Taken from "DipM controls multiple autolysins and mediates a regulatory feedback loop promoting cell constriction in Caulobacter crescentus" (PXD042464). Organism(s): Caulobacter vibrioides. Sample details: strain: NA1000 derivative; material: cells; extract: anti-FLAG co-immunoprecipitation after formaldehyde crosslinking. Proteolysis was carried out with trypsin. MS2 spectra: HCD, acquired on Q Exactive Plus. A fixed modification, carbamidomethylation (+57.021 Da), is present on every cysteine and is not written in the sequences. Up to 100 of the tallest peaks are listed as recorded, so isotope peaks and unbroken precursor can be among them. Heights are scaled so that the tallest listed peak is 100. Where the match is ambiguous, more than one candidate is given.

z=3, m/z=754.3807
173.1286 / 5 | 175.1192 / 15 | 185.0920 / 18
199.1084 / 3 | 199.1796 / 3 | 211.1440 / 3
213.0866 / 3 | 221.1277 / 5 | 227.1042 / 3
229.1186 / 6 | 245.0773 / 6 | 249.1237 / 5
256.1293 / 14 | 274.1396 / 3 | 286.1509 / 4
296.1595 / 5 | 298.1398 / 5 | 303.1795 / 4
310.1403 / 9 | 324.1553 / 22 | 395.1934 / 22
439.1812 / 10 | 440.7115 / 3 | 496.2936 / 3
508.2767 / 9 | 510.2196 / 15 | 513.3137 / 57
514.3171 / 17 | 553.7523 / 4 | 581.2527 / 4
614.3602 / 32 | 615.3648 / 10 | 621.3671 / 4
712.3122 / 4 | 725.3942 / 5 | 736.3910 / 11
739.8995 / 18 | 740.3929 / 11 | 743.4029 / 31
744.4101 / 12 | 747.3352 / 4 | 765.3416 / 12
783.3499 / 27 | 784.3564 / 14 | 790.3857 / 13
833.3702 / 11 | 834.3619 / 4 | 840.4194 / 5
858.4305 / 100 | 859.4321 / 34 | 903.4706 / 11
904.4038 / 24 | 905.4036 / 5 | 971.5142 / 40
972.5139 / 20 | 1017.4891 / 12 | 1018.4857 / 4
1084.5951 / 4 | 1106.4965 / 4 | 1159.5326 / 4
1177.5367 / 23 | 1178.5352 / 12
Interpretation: TTAPPDEAPPEALLDETPIQR
Confidence: 99%
Close rivals: n/a
Monoisotopic mass: 2260.1223 Da | Matched intensity: 81% | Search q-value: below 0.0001 | Protein's organism: Caulobacter vibrioides | Order not fixed by the main ion series: T1-A3, P4-E7, P9-E11, P18-I19
Annotated peaks: 175.1192 (y1), 303.1795 (y2), 513.3137 (y4), 614.3602 (y5), 743.4029 (y6), 858.4305 (y7), 971.5142 (y8), 1084.5951 (y9), 739.8995 (y13²⁺), 274.1396 (b3), 712.3122 (b7), 783.3499 (b8), 1106.4965 (b11), 1177.5367 (b12), 286.1509 (y2-NH3), 725.3942 (y6-H2O), 840.4194 (y7-H2O), 185.0920 (b2-H2O), 256.1293 (b3-H2O), 765.3416 (b8-H2O), 1159.5326 (b12-H2O), 199.1084 (internal TP), 211.1440 (internal PI), 213.0866 (internal PD), 227.1042 (internal PE), 229.1186 (internal LD), 245.0773 (internal DE), 298.1398 (internal EAP), 310.1403 (internal PPD), 324.1553 (internal PPE), 395.1934 (internal EAPP), 439.1812 (internal PPDE), 508.2767 (internal PPEAL), 510.2196 (internal PPDEA), 514.3171 (y4 isotope), 615.3648 (y5 isotope), 744.4101 (y6 isotope), 784.3564 (b8 isotope), 859.4321 (y7 isotope), 972.5139 (y8 isotope), 1178.5352 (b12 isotope)